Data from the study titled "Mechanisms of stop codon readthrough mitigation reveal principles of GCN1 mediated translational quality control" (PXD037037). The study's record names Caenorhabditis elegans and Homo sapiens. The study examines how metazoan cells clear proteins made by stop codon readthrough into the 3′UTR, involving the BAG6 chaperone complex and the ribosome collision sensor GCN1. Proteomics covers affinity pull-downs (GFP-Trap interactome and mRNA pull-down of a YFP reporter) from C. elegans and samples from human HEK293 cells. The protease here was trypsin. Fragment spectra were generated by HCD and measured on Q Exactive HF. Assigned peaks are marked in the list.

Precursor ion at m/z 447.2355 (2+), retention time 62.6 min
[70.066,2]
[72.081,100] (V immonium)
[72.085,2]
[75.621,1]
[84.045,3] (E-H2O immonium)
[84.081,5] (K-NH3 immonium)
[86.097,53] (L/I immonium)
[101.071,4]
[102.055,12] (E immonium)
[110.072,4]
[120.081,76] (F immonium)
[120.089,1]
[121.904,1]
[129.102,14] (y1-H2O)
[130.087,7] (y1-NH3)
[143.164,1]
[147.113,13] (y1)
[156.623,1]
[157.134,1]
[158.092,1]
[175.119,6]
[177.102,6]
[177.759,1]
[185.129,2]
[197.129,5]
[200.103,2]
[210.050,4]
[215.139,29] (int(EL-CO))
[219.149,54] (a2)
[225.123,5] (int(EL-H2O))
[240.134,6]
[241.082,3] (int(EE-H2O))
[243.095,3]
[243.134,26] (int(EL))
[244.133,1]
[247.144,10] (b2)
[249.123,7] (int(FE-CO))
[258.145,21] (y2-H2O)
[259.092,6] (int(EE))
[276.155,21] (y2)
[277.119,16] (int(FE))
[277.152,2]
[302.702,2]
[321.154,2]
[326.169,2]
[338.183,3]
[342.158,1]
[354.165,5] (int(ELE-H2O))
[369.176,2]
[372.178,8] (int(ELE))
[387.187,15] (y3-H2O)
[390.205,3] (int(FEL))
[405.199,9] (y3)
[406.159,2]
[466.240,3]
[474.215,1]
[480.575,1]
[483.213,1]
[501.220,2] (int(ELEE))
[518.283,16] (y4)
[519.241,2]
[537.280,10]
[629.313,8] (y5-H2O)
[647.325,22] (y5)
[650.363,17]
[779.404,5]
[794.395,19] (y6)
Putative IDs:
* VFELEEK: 99%
PTMs: none | Chemical formula: C41H64N8O14 | Bonds covered: 6 of 6 | Observed mass: 892.456 Da | Order not fixed by the main ion series: none